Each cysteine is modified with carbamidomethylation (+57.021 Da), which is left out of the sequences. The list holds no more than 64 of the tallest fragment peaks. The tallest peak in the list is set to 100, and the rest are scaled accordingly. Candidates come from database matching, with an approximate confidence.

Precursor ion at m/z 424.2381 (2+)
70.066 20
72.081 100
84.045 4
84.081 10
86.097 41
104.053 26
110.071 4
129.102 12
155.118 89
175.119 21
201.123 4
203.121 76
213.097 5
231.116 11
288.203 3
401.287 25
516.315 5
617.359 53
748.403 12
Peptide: VMTDLLR, 0.99
Chemical formula: C36H66N10O11S | Calculated monoisotopic mass: 846.4633 Da | Precursor error: -2.0 ppm | Explained intensity: 72% | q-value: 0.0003
Annotation: 72.081 is imm. V, 86.097 is imm. L/I, 104.053 is imm. M, 175.119 is y_1+, 203.121 is a_2+, 231.116 is b_2+, 288.203 is y_2+, 401.287 is y_3+, 516.315 is y_4+, 617.359 is y_5+, 748.403 is y_6+

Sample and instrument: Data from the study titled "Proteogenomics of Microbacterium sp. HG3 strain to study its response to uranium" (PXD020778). Species sampled: Microbacterium sp. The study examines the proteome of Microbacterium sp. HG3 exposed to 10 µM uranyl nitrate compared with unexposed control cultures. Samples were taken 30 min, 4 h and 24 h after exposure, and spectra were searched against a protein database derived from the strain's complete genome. Conditions of this sample: strain: HG3. Digestion was done with trypsin. Instrument for these spectra: Q Exactive HF.